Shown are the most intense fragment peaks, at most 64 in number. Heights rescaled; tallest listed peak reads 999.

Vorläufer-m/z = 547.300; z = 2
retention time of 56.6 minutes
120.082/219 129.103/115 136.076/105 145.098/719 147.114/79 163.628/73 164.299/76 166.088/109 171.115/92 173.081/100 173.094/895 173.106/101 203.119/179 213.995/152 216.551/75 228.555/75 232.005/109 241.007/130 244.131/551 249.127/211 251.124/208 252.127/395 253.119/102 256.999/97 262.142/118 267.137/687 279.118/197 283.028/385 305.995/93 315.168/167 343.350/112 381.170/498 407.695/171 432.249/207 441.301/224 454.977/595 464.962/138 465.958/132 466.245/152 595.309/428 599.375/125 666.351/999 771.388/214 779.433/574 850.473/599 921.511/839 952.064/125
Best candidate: TAAAIAYGLDK (prob. 0.50); TAAALAYGLDK (prob. 0.50)
Identified fragments (best match):
  129.103 y1-H2O
  136.076 imm. Y
  145.098 a2
  147.114 y1
  171.115 internal GL
  173.094 b2
  244.131 b3
  262.142 y2
  315.168 b4
  432.249 y4
  595.309 y5
  666.351 y6
  779.433 y7
  850.473 y8
  921.511 y9

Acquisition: The sample was taken from Homo sapiens. Method used for fragmentation: HCD.